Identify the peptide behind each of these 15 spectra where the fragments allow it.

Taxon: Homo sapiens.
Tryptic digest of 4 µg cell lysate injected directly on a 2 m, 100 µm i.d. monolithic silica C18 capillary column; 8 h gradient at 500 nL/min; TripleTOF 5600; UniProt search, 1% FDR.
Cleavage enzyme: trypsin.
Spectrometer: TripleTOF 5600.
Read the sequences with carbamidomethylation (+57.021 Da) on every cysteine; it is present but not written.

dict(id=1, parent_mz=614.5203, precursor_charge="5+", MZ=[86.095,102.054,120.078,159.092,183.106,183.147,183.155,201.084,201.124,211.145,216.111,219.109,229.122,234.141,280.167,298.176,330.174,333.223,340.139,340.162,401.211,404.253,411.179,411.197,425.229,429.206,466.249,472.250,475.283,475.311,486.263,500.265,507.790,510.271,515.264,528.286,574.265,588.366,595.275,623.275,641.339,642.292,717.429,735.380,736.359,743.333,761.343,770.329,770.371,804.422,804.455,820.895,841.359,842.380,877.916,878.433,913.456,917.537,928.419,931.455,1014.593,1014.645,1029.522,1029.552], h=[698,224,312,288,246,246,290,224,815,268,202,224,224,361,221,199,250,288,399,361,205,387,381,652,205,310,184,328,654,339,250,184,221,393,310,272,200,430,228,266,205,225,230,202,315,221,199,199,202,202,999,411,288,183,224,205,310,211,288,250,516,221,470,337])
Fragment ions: 234.141 is y2 +SK, 404.253 is y4 +AV, 475.283 is y5 +A, 588.366 is y6 +I, 717.429 is y7 +E, 804.455 is y8 +S, 917.537 is y9 +I, 1014.593 is y10 +P, 507.790 is y10++, 229.122 is b2 +EV, 429.206 is b4 +EA, 641.339 is b6 +VI, 411.197 is b4-H2O, 102.054 is a1, 201.124 is a2, 330.174 is a3, 280.167 is PIS-H2O internal, 298.176 is PIS internal, 770.329 is PDHCIF internal, 86.095 is imm(L/I), 120.078 is imm(F)
ID: EVEAVIPDHCIFASNTSALPISEIAAVSK
ID confidence: good
Alternatives: -

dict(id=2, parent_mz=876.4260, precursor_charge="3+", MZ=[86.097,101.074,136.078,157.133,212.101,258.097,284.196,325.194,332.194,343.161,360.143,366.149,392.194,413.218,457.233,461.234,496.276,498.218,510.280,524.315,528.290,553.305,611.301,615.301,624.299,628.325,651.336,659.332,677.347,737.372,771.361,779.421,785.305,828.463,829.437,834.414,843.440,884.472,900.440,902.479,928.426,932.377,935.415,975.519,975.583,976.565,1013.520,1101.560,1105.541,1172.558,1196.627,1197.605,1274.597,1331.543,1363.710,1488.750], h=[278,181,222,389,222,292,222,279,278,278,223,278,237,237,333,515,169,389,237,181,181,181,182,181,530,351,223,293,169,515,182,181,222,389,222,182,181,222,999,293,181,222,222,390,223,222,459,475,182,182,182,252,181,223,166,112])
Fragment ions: 332.194 is y3 +QGK, 461.234 is y4 +E, 624.299 is y5 +Y, 737.372 is y6 +L, 900.440 is y7 +Y, 1013.520 is y8 +L, 1172.558 is y19++, 284.196 is b3 +ALV, 157.133 is a2, 86.097 is imm(L/I), 136.078 is imm(Y)
ID: ALVLCQMHDFQDGVLYLYEQGK
ID confidence: good
Alternatives: -

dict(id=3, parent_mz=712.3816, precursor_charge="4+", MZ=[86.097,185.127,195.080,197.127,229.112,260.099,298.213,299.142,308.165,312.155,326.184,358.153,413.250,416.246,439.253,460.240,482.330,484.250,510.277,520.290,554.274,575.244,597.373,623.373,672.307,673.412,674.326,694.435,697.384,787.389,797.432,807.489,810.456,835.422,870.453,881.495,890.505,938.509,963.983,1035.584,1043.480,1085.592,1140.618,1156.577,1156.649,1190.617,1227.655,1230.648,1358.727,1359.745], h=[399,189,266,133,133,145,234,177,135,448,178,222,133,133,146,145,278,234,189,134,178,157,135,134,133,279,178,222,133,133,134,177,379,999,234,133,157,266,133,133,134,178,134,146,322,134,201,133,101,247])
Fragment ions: 673.412 is y6, 810.456 is y7 +H, 938.509 is y8 +Q, 1085.592 is y9 +F, 1227.655 is y11 +AA, 835.422 is y15++, 963.983 is y18++ +DAA, 185.127 is b2 +LA, 298.213 is b3 +L, 482.330 is b5 +AI, 807.489 is b8 +DPL, 1230.648 is y23-H2O++, 1358.727 is y26-NH3++, 312.155 is PVD internal, 439.253 is IDPL internal, 86.097 is imm(L/I)
ID: LALAIDPLLDAAPVDMAAFQHGSLLQR
ID confidence: good
Alternatives: -

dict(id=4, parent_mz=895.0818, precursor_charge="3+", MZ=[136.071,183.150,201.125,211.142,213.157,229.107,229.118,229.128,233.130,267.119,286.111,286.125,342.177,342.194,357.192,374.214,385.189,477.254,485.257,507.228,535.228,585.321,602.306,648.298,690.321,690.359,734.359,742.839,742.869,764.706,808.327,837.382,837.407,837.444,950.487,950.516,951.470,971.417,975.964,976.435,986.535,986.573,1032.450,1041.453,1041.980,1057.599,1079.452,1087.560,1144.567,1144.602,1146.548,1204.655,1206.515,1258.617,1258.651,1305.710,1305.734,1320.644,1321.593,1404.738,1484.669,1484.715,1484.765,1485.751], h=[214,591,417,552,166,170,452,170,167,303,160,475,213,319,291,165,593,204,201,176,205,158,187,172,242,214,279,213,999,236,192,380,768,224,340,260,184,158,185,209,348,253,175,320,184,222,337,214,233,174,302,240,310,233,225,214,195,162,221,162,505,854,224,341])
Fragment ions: 837.407 is y6, 950.487 is y7 +I, 1087.560 is y8 +H, 1144.567 is y9 +G, 1258.617 is y10 +N, 1484.715 is y12 +PE, 742.869 is y12++, 1041.453 is y17++, 1146.548 is y19++ +PI, 229.118 is b2 +VE, 1032.450 is y17-H2O++, 201.125 is a2, 535.228 is PENGH internal
ID: VEYPIMYSTDPENGHIFNCIQR
ID confidence: good
Alternatives: -

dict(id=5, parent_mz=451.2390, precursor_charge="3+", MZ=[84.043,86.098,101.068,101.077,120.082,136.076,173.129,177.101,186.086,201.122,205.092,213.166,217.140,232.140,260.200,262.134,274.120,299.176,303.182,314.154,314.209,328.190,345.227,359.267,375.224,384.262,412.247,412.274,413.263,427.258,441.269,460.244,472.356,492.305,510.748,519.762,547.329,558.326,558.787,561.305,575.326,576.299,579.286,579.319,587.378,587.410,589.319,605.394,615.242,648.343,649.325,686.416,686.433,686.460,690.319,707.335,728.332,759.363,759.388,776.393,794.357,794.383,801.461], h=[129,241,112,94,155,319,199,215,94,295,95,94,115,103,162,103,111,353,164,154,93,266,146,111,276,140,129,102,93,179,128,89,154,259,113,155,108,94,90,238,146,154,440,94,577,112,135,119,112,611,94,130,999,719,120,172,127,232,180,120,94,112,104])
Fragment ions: 303.182 is y2 +QR, 579.286 is y4 +EF, 707.335 is y5 +Q, 794.383 is y6 +S, 519.762 is y8++ +PF, 576.299 is y9++ +L, 201.122 is b2 +TV, 314.209 is b3 +L, 558.326 is b5 +PF, 690.319 is y5-NH3, 510.748 is y8-H2O++, 173.129 is a2, 86.098 is imm(L/I), 120.082 is imm(F)
ID: TVLPFSQEFQR
ID confidence: firm
Alternatives: -

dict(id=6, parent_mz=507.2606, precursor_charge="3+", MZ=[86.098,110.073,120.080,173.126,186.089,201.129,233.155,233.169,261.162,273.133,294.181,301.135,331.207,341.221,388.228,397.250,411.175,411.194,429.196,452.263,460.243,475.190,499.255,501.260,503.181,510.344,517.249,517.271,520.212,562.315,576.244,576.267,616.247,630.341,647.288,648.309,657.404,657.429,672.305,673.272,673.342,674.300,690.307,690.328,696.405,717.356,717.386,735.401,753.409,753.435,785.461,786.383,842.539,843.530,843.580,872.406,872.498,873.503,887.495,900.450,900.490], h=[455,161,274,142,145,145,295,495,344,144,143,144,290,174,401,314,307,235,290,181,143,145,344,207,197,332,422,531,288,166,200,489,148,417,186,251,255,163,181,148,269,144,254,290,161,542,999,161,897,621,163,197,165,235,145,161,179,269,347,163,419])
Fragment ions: 331.207 is y3 +PSK, 388.228 is y4 +G, 517.271 is y5 +E, 630.341 is y6 +I, 717.386 is y7 +S, 887.495 is y9 +GL, 186.089 is b2 +NA, 520.212 is b6, 690.328 is b8 +LG, 499.255 is y5-H2O, 503.181 is b6-NH3, 672.305 is b8-H2O, 786.383 is b9-NH3, 501.260 is precursor-H2O+++, 341.221 is GLGL internal, 86.098 is imm(L/I)
ID: NAGYGGLGLSIEGPSK
ID confidence: good
Alternatives: -

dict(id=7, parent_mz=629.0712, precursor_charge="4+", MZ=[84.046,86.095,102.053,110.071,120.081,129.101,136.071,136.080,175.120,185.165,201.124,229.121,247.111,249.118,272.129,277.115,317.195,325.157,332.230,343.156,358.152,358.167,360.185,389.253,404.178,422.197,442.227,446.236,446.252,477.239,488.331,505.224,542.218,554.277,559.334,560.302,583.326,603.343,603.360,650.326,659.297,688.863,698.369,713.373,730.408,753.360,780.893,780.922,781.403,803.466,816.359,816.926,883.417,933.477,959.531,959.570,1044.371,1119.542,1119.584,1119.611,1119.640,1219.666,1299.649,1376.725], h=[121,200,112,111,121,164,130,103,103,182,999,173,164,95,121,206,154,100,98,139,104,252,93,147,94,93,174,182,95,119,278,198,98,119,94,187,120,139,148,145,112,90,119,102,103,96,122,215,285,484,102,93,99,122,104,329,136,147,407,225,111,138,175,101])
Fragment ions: 332.230 is y3 +GKK, 389.253 is y4 +G, 603.343 is y6 +DV, 803.466 is y8 +SL, 959.570 is y10 +GV, 1119.584 is y11 +C, 560.302 is y11++, 1376.725 is y14 +SAV, 688.863 is y14++, 780.893 is y16++ +PS, 229.121 is b2 +DI, 358.167 is b3 +E, 505.224 is b4 +F, 129.101 is y1-H2O, 1119.542 is b10-H2O, 201.124 is a2, 477.239 is a4, 84.046 is imm(E-H2O), 86.095 is imm(L/I), 120.081 is imm(F)
ID: DIEFIYTAPSSAVCGVSLDVGGKK
ID confidence: good
Alternatives: -

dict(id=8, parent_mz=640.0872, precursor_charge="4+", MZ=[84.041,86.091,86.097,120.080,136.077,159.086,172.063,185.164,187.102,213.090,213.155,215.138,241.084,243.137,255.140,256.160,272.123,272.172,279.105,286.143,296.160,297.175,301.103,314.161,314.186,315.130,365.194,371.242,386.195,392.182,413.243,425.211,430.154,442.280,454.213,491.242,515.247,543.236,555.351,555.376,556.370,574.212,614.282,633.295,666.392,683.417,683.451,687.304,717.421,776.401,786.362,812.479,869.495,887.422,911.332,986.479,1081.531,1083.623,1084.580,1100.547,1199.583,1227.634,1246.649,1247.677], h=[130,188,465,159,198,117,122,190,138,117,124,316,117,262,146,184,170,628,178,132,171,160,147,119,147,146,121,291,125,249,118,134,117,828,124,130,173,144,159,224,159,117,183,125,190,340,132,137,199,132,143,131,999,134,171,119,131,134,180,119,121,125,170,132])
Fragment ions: 272.172 is y2 +PR, 371.242 is y3 +V, 442.280 is y4 +A, 555.351 is y5 +I, 683.417 is y6 +Q, 812.479 is y7 +E, 869.495 is y8 +G, 1246.649 is y11 +YDV, 243.137 is b2 +EI, 413.243 is b4 +AV, 666.392 is y6-NH3, 296.160 is b3-H2O, 1081.531 is b11-H2O, 215.138 is a2, 286.143 is VGE internal, 315.130 is EGQ internal, 392.182 is IYD internal, 86.097 is imm(L/I), 136.077 is imm(Y)
ID: EIAVGDSEGQIVIYDVGEQIAVPR
ID confidence: good
Alternatives: -

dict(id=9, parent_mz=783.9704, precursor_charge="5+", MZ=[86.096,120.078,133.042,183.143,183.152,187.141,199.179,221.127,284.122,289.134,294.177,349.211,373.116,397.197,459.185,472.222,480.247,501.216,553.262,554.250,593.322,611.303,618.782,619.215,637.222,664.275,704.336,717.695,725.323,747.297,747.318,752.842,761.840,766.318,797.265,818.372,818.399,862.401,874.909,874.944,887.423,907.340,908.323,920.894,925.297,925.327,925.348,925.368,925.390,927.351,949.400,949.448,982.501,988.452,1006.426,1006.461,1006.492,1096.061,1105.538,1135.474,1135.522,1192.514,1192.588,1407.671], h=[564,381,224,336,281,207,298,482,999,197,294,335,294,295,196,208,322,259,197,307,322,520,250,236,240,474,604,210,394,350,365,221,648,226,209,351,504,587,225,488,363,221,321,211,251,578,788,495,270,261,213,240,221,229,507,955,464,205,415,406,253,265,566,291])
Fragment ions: 349.211 is y3 +TTK, 611.303 is y5 +FD, 862.401 is y7 +HN, 949.448 is y8 +S, 1006.461 is y9 +G, 1105.538 is y10 +V, 553.262 is y10++, 1407.671 is y14, 704.336 is y14++, 761.840 is y15++ +D, 818.372 is y16++ +L, 874.909 is y17++ +L, 1096.061 is y21++, 289.134 is b2 +KC, 501.216 is b4 +PD, 664.275 is b5 +Y, 925.348 is b7 +TC, 1135.474 is b9 +PI, 618.782 is b10++ +T, 920.894 is b16++, 988.452 is y9-H2O, 752.842 is y15-H2O++, 747.318 is b6-H2O, 907.340 is b7-H2O, 908.323 is b7-NH3, 284.122 is PAD internal, 373.116 is CPD internal, 472.222 is TCPI internal, 86.096 is imm(L/I), 120.078 is imm(F), 133.042 is imm(C(cam))
ID: KCPDYTCPITFSSPADITILLDGSASVGSHNFDTTK
ID confidence: firm
Alternatives: -

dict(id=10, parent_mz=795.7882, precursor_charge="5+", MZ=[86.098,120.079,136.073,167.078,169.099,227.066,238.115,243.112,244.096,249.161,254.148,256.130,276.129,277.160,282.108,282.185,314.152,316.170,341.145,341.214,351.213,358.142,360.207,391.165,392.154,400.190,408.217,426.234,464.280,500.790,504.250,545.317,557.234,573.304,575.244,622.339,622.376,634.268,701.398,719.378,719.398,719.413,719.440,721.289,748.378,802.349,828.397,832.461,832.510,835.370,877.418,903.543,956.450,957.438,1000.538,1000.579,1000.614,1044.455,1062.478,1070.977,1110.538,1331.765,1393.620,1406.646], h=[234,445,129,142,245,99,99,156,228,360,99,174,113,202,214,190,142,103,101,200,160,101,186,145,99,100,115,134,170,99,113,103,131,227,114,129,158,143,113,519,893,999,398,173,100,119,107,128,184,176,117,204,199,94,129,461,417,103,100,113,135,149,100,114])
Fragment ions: 464.280 is y4, 719.413 is y7 +PSA, 360.207 is y7++, 903.543 is y9 +AI, 1000.579 is y10 +P, 500.790 is y10++, 835.370 is b13++, 1070.977 is b18++, 701.398 is y7-H2O, 1062.478 is b18-NH3++, 249.161 is a2, 256.130 is PSA internal, 341.145 is QDP internal, 400.190 is RNE internal, 426.234 is PSALG internal, 573.304 is PSALGF internal, 86.098 is imm(L/I), 120.079 is imm(F), 136.073 is imm(Y)
ID: YLNQDYEALRNECLEAGTLFQDPSFPAIPSALGFK
ID confidence: tentative
Alternatives: -

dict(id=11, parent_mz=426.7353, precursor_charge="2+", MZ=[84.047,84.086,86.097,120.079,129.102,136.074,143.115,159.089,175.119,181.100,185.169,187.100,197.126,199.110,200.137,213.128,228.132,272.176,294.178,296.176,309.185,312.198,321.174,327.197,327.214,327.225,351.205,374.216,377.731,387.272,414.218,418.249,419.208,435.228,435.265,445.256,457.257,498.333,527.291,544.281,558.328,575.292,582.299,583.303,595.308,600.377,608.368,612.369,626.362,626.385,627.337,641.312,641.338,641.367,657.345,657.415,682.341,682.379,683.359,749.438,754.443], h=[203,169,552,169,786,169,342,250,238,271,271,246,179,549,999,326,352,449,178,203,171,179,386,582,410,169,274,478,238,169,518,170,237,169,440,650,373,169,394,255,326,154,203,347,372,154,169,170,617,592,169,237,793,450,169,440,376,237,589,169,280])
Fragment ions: 175.119 is y1 +R, 435.228 is y3 +PY, 582.299 is y4 +F, 200.137 is b2 +KA, 418.249 is b4 +AF, 120.079 is imm(F), 136.074 is imm(Y)
ID: KAAFPYR
ID confidence: good
Alternatives: -

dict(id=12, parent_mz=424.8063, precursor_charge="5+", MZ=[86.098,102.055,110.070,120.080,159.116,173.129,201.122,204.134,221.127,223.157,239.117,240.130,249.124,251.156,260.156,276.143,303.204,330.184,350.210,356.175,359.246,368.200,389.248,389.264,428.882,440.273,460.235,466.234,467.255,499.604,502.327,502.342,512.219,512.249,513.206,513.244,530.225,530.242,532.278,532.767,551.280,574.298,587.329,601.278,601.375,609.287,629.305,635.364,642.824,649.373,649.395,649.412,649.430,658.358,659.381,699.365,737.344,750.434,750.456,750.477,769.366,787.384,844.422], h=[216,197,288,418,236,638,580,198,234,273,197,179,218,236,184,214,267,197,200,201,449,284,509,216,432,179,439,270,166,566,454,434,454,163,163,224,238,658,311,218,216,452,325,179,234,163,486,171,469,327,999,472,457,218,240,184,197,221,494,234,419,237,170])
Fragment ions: 204.134 is y2 +GK, 303.204 is y3 +V, 587.329 is y5 +FH, 658.358 is y6 +A, 844.422 is y8 +GE, 466.234 is y9++ +S, 239.117 is b2 +HT, 530.242 is b5 +FSG, 629.305 is b6 +V, 787.384 is b8 +AS, 609.287 is y12-NH3++, 737.344 is y15-H2O++, 512.219 is b5-H2O, 769.366 is b8-H2O, 102.055 is imm(E), 110.070 is imm(H), 120.080 is imm(F)
ID: HTFSGVASVESSSGEAFHVGK
ID confidence: firm
Alternatives: -

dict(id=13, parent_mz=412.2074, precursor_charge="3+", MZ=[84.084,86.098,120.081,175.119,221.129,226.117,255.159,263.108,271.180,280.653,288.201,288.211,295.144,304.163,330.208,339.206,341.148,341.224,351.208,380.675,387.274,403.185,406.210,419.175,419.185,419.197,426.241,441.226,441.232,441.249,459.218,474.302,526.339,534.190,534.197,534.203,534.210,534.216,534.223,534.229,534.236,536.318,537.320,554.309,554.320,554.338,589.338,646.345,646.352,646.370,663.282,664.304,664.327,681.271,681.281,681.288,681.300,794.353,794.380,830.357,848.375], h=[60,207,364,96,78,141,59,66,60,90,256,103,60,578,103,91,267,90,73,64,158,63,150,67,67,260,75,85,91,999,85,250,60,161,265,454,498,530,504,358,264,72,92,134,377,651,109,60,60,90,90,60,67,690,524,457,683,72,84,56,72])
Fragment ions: 175.119 is y1 +R, 304.163 is y2 +E, 419.185 is y3 +D, 534.216 is y4 +D, 681.281 is y5 +F, 341.148 is y5++, 794.380 is y6 +I, 441.249 is b4, 221.129 is b4++, 554.338 is b5 +I, 351.208 is b6++ +F, 663.282 is y5-H2O, 536.318 is b5-H2O, 526.339 is a5, 406.210 is precursor-H2O+++, 339.206 is PQI internal, 86.098 is imm(L/I), 120.081 is imm(F)
ID: KSPQIFDDER
ID confidence: firm
Alternatives: -

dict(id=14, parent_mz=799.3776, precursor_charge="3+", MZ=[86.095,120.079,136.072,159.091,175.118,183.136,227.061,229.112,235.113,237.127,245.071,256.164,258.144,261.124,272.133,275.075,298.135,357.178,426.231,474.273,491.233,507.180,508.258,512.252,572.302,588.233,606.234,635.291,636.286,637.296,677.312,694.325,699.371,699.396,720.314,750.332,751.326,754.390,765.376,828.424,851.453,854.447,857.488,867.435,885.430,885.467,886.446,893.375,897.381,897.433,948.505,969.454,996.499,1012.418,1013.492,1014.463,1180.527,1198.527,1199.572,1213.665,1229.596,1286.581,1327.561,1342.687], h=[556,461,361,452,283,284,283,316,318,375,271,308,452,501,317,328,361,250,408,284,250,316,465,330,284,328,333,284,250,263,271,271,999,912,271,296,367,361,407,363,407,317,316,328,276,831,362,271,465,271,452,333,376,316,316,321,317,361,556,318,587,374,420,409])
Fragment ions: 175.118 is y1 +R, 699.371 is y6, 828.424 is y7 +E, 885.430 is y8 +G, 1013.492 is y9 +Q, 1199.572 is y10 +W, 1286.581 is y11 +S, 969.454 is y16++, 245.071 is b2 +ED, 606.234 is b5 +VDF, 867.435 is y8-H2O, 635.291 is y11-NH3++, 227.061 is b2-H2O, 588.233 is b5-H2O, 86.095 is imm(L/I), 120.079 is imm(F), 136.072 is imm(Y), 159.091 is imm(W)
ID: EDVDFLPYMSWQGEPQEAVR
ID confidence: good
Alternatives: -

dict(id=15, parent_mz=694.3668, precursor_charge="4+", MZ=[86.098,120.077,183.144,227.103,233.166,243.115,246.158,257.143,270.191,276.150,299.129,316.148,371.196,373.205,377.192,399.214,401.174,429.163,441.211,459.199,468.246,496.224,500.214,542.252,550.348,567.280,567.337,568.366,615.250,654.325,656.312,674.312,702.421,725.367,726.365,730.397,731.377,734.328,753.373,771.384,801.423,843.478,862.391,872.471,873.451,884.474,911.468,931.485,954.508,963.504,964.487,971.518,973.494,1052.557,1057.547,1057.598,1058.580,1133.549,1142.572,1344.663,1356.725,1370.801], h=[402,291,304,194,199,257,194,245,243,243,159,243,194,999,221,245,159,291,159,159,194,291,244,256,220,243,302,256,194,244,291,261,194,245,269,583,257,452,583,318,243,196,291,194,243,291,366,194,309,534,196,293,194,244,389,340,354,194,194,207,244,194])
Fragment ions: 246.158 is y2 +AR, 730.397 is y6, 801.423 is y7 +A, 872.471 is y8 +A, 1057.547 is y10 +GQ, 654.325 is b7, 725.367 is b8 +A, 1052.557 is y21-NH3++, 86.098 is imm(L/I)
ID: SAPPGPFAWPLIGNAAAVGQAAHLSFAR
ID confidence: good
Alternatives: -